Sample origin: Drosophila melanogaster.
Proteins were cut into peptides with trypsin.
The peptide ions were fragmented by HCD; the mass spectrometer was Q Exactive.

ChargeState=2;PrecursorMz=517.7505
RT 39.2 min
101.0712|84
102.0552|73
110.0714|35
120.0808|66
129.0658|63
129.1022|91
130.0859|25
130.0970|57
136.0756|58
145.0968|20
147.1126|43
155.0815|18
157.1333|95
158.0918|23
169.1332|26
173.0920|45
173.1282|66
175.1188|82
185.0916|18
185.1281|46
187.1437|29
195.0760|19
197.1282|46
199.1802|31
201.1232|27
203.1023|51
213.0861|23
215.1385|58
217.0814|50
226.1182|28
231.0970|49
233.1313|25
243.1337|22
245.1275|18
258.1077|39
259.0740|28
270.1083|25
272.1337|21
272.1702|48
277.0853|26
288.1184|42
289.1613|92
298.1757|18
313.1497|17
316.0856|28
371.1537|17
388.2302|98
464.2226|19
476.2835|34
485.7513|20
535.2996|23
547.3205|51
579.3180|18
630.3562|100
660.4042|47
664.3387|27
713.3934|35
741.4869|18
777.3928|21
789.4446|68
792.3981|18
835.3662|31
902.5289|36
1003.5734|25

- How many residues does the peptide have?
  Length: 10 residues.

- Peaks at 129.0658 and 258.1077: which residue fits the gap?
  Gap: 129.0419 | Match: glutamate (E) | Residue mass: 129.0426

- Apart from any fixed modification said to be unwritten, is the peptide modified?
  Yes, modified as follows: oxidation on M4.

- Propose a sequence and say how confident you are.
  GAEM[+15.9949]LEVGGR
Confidence: secure, 99%
Could also be: none in contention

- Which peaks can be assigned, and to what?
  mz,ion
175.1188,y1
289.1613,y3
388.2302,y4
630.3562,y6
777.3928,y7
129.0658,b2
258.1077,b3
158.0918,y1-NH3
272.1337,y3-NH3
713.3934,y7-CH4SO
101.0712,a2
485.7513,parent-CH4SO++
102.0552,E immonium

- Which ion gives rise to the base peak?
  The m/z 630.3562 peak is y6, meaning the last 6 residues (LEVGGR), charge 1+.

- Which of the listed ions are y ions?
  y1, y3, y4, y6 and y7.

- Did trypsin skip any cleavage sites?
  None were missed.